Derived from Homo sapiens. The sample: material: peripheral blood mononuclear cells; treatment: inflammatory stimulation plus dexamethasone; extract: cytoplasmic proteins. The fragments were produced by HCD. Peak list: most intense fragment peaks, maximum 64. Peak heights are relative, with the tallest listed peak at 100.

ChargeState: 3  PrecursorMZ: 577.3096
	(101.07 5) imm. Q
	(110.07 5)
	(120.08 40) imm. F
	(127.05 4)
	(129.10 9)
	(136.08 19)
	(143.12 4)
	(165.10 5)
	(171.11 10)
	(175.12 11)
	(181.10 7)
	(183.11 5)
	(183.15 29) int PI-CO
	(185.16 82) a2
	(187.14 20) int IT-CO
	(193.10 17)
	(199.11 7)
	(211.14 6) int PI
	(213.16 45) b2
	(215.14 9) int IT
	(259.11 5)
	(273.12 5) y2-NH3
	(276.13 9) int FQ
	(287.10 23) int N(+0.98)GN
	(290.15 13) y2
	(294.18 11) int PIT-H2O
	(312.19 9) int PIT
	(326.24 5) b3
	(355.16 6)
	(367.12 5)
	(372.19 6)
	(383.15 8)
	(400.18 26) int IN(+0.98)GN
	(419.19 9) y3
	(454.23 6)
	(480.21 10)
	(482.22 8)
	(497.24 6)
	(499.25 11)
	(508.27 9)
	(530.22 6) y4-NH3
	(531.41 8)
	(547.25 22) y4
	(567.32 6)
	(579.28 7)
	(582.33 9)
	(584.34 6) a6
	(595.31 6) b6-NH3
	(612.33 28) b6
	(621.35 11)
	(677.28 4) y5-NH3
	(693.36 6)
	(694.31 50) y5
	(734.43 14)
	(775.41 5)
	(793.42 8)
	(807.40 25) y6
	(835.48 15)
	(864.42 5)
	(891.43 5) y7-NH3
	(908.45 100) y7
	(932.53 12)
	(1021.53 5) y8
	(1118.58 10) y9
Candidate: LVIN(+0.98)GNPITIFQERD
Confidence in the match: 90%
Other candidates: LVINGN(+0.98)PITIFQERD (prob. 10%)
Localization is not certain.
Molecular formula: C77H124N20O25 | Bonds covered: 10 of 14 | Taxon: Homo sapiens | Precursor neutral mass: 1728.907 Da